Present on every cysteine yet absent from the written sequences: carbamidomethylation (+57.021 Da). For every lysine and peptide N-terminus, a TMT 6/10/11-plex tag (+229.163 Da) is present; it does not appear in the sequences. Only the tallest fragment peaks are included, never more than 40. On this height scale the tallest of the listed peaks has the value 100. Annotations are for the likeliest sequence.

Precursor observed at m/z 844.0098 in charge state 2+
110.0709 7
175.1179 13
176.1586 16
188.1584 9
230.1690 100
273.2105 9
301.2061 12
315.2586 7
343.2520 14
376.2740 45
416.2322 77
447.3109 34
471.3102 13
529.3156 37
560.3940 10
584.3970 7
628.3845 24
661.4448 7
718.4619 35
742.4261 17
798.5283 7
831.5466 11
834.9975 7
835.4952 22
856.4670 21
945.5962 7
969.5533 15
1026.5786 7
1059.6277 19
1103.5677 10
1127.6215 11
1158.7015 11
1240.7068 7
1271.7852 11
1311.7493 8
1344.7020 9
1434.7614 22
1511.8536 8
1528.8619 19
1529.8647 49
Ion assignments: 376.2740 -> y1 +K | 447.3109 -> y2 +A | 560.3940 -> y3 +I | 661.4448 -> y4 +T | 718.4619 -> y5 +G | 831.5466 -> y6 +L | 945.5962 -> y7 +N | 1059.6277 -> y8 +N | 1158.7015 -> y9 +V | 1271.7852 -> y10 +L | 301.2061 -> b1 +A | 416.2322 -> b2 +D | 529.3156 -> b3 +L | 628.3845 -> b4 +V | 742.4261 -> b5 +N | 856.4670 -> b6 +N | 969.5533 -> b7 +L | 1026.5786 -> b8 +G | 1127.6215 -> b9 +T | 1240.7068 -> b10 +I | 1311.7493 -> b11 +A | 273.2105 -> a1 | 834.9975 -> p-H2O(2+) | 835.4952 -> p-NH3(2+) | 230.1690 -> tag ion
Top hit: ADLVNNLGTIAK
Estimated confidence: 0.99
Other possibilities: -
Modifications: only the fixed ones; Monoisotopic mass: 1686.0082 Da; Precursor mass error: -1.8 ppm; Cleavages seen: 11 of 11; Measured neutral mass: 1686.005 Da; Order not shown by the fragments: none

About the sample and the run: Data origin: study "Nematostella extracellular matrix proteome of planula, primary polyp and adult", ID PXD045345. This one is from Nematostella vectensis. Recorded for this sample: material: decellularized mesoglea (extracellular matrix). Digestion was done with trypsin. What were the spectra measured on? Q Exactive.